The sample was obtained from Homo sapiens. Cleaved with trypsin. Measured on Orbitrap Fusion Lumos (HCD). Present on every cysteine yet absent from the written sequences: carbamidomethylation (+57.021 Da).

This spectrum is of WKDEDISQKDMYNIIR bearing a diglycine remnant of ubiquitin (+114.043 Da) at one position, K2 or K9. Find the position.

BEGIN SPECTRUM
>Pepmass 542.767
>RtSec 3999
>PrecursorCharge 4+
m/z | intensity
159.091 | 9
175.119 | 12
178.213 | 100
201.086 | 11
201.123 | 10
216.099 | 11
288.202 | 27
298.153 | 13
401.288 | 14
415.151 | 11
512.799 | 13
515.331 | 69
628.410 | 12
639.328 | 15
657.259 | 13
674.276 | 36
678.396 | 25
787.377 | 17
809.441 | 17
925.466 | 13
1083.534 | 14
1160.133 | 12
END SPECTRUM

Ion evidence (b5 at 674.276 and b6 at 787.377) fits K9, not K2. The modified residue is K9: WKDEDISQK(+114.04)DMYNIIR.

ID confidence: almost certain
Peak annotations: imm W at 159.091; y1 at 175.119; internal IS at 201.123; internal SQ at 216.099; y2 at 288.202; b2-NH3 at 298.153; y3 at 401.288; y4 at 515.331; y9-NH3(2+) at 639.328; b5-NH3 at 657.259; b5 at 674.276; y5 at 678.396; b6 at 787.377; y6 at 809.441